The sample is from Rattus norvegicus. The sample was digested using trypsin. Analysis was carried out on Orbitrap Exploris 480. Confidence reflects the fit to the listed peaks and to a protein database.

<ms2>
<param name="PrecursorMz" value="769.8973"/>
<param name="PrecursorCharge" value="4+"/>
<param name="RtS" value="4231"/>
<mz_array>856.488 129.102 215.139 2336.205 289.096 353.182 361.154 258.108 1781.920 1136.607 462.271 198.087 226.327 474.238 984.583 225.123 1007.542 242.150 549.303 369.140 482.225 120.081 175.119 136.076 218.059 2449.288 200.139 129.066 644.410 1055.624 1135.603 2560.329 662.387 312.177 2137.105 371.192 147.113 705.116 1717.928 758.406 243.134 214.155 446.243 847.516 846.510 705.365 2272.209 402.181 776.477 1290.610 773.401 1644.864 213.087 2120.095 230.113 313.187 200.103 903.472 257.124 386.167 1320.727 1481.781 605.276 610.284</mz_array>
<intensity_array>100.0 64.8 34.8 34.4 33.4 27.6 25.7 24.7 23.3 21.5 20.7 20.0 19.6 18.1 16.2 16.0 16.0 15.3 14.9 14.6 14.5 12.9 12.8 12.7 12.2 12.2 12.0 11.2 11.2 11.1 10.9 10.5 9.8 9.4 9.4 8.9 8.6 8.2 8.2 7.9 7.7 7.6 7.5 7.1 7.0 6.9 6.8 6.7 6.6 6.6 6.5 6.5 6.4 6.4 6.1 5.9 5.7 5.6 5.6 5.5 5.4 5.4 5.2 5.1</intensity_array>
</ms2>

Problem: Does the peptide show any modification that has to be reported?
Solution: Yes (oxidation on M15).

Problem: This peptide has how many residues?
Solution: Number of residues: 27.

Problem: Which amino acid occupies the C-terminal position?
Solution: Arginine [R].

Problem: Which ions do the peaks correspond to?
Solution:
175.119	y1 +R
644.410	y6
856.488	y8 +PD
984.583	y9 +K
1055.624	y10 +A
773.401	y14++
1644.864	y15 +V
1781.920	y16 +H
2137.105	y19 +QQV
2336.205	y21 +AQ
2449.288	y22 +L
243.134	b2 +EL
371.192	b3 +Q
1717.928	y16-CH4SO
2120.095	y19-NH3
2272.209	y21-CH4SO
2560.329	y23-NH3
225.123	b2-H2O
353.182	b3-H2O
482.225	b4-H2O
610.284	b5-H2O
215.139	a2
200.103	internal-AQ
200.139	internal-AK
213.087	internal-PD
214.155	internal-LQ-CO
230.113	internal-QE-CO
242.150	internal-LQ
257.124	internal-QQ
258.108	internal-QE
313.187	internal-QLA
386.167	internal-QEQ

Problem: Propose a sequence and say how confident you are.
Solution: ELQEQLAQQQVHVEM(+15.99)DVAKPDLTAALR
Chance of being right: 0.99
Runners-up: none close
Looks chimeric with: GC(+57.02)ALQC(+57.02)AILSPAFK [z=2] - y1 147.113, b2 218.059, b3 289.096, b4 402.181, y4 462.271, y5 549.303, y6 662.387, y8 846.510